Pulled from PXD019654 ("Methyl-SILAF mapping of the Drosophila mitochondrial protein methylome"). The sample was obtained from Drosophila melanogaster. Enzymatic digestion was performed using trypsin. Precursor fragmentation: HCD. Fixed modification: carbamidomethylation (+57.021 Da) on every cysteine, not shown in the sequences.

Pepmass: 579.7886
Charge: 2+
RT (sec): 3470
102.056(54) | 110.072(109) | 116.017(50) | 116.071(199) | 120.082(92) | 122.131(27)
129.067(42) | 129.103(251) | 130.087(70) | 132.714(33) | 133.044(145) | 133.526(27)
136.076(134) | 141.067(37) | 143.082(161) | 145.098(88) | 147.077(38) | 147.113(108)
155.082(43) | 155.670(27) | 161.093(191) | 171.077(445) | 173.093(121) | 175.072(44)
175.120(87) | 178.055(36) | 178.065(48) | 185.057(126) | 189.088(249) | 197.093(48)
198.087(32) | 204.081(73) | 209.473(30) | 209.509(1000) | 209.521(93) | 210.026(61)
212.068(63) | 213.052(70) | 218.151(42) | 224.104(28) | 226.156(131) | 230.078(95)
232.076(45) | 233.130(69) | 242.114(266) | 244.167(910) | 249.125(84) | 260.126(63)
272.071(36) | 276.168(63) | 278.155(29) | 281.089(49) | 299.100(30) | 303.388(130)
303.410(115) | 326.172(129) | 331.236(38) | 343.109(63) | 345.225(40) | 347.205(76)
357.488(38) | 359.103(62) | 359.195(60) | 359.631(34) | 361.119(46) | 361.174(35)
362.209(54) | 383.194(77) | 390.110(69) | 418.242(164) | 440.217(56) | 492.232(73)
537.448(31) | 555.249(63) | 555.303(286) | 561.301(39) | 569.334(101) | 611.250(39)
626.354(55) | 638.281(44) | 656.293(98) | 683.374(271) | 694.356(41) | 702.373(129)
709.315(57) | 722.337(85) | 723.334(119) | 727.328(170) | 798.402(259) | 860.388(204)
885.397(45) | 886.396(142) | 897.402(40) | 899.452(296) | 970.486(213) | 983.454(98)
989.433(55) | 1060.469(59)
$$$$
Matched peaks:
244.17 → y2
171.08 → b2-H2O
899.45 → y9
683.37 → y7
242.11 → b3-H2O
798.40 → y8
129.10 → y1-H2O
189.09 → b2
970.49 → y10
161.09 → a2
226.16 → y2-H2O
326.17 → internal PLD
147.11 → y1
569.33 → y5
230.08 → internal DGG
383.19 → internal GPLD
130.09 → y1-NH3
260.13 → b3
359.20 → y3
626.35 → y6
897.40 → b10-H2O
361.17 → b4
Peptide call: STATDGGPLDPK [secure, 99%]
Formula: C48H79N13O20
Intensity explained: 40%
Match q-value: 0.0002
From protein: NADH dehydrogenase [ubiquinone] iron-sulfur protein 4, mitochondrial (ND-18, Q9VWI0)
Organism: Drosophila melanogaster
Measured neutral mass: 1157.563 Da
Specificity: one end was not made by the enzyme
Order not shown by the fragments: S1-T2, P8-L9